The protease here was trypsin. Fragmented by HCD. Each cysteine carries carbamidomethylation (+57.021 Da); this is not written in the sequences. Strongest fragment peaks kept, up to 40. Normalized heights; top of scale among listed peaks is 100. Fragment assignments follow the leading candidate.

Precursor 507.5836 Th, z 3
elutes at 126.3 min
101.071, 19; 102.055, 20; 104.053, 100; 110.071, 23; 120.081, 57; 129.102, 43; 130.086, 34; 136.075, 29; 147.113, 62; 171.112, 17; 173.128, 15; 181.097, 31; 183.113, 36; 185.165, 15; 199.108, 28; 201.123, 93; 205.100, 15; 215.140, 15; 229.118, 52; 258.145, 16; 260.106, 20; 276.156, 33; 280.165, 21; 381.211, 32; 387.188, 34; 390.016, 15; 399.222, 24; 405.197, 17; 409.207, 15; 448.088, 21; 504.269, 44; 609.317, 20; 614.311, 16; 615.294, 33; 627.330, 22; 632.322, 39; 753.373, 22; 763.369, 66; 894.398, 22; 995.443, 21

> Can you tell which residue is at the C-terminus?
K = lysine.

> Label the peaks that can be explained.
{"y1+": 147.113, "y2+": 276.156, "y3+": 405.197, "y4+": 504.269, "y5+": 632.322, "y6+": 763.369, "y7+": 894.398, "y8+": 995.443, "b2+": 229.118, "b6+": 627.330, "y1-H2O+": 129.102, "y1-NH3+": 130.086, "y2-H2O+": 258.145, "y3-H2O+": 387.188, "y5-H2O+": 614.311, "y5-NH3+": 615.294, "b4-H2O+": 409.207, "b6-H2O+": 609.317, "a2+": 201.123, "int(PT-CO)": 171.112, "int(PT-H2O)": 181.097, "int(PT)": 199.108, "int(MQ)": 260.106, "int(PTVT)": 399.222, "imm. Q": 101.071, "imm. E": 102.055, "imm. M": 104.053}

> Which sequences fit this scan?
IDPTVTMMQVEEK
P(correct): 0.99
Not ruled out: none in contention

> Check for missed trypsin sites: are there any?
None present.

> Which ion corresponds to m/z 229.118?
m/z 229.118 is identified as b2+, representing the first 2 residues (ID), charge 1+.

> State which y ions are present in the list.
y1, y2, y3, y4, y5, y6, y7 and y8.

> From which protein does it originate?
26S proteasome regulatory subunit 7 (PSMC2, P35998), residues 157 to 169.